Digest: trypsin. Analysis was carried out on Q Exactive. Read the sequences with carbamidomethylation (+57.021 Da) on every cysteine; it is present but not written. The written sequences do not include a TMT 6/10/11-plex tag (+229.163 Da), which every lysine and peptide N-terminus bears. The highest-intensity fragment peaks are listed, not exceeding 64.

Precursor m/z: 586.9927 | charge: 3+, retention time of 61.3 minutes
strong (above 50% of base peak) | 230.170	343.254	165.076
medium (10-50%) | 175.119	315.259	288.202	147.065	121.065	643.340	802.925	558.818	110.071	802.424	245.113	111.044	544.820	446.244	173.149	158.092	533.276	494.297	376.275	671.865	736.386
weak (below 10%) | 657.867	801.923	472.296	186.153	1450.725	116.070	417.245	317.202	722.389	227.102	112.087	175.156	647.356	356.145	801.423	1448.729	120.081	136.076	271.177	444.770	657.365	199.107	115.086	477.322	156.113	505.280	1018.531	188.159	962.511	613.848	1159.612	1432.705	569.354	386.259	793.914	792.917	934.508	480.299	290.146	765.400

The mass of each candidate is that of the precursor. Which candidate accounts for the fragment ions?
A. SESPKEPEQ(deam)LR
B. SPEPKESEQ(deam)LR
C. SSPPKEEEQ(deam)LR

Chosen: A (SESPKEPEQ(deam)LR).

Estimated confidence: firm
What each peak is: y(1) = 175.119 | y(2) = 288.202 | y(3) = 417.245 | y(5) = 643.340 | y(8)(2+) = 613.848 | y(9)(2+) = 657.365 | b(1) = 317.202 | b(2) = 446.244 | b(3) = 533.276 | b(5)(2+) = 494.297 | b(6)(2+) = 558.818 | b(8)(2+) = 671.865 | b(9)(2+) = 736.386 | y(1)-17 = 158.092 | y(2)-17 = 271.177 | a(3) = 505.280 | int EPE = 356.145 | imm R-17 = 112.087 | cleaved tag = 230.170